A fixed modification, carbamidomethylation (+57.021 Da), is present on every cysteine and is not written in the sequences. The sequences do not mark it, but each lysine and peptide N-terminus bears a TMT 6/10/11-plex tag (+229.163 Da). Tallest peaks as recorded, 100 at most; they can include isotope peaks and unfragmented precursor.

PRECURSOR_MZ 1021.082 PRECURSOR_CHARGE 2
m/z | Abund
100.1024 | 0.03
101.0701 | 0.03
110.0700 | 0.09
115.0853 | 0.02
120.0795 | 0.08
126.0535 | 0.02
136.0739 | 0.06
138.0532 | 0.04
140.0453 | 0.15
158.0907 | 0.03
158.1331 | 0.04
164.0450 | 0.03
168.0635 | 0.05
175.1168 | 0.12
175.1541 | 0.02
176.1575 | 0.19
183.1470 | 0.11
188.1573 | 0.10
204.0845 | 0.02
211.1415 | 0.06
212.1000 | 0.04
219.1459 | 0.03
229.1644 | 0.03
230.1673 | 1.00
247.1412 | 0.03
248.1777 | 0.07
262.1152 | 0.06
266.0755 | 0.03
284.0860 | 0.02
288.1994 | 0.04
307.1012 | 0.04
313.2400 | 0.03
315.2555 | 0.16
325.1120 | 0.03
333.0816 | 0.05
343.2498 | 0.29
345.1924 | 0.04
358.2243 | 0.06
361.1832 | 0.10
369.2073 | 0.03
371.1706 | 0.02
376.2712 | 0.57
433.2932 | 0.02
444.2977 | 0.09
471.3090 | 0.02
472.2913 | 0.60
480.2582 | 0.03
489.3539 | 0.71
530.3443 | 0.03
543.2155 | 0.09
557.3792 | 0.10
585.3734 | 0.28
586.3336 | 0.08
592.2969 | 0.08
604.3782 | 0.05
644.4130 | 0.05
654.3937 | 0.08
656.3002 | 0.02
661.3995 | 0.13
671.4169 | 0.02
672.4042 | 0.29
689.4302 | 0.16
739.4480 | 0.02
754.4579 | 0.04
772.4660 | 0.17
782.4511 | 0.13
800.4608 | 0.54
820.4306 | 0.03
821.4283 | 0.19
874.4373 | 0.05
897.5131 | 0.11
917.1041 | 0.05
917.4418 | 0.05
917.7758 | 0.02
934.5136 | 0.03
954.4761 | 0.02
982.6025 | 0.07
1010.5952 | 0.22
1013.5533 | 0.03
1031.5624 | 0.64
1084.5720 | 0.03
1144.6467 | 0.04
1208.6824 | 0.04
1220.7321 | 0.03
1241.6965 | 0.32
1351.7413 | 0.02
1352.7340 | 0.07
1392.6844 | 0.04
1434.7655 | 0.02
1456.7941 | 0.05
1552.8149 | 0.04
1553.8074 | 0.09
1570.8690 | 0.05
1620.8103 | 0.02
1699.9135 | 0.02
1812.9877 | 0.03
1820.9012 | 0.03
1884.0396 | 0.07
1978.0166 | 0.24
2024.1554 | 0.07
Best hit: LELSQPLPICGDIK
Estimated probability: 0.99
Modifications: only the fixed ones
Chemical formula: C86[13C]8H159N19[15N]2O26S
Cleavages seen: 13 of 13
Order taken from the database: none
Peak assignments:
376.2712,y1
489.3539,y2
604.3782,y3
661.3995,y4
821.4283,y5
934.5136,y6
1031.5624,y7
1144.6467,y8
1241.6965,y9
1456.7941,y11
343.2498,b1
472.2913,b2
585.3734,b3
672.4042,b4
800.4608,b5
897.5131,b6
1010.5952,b7
1220.7321,b9
1552.8149,b12
1013.5533,y7-18
1351.7413,y10-18
1352.7340,y10-17
654.3937,b4-18
782.4511,b5-18
315.2555,a1
444.2977,a2
557.3792,a3
644.4130,a4
772.4660,a5
982.6025,a7
183.1470,int PL-28
211.1415,int PL
333.0816,int CGD
371.1706,int PIC
543.2155,int PICGD
656.3002,int PICGDI
101.0701,imm. Q
230.1673,whole tag

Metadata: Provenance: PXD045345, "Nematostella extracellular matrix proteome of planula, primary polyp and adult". The specimen is from Nematostella vectensis. Peptides were produced with trypsin as the protease. MS/MS acquired on Q Exactive.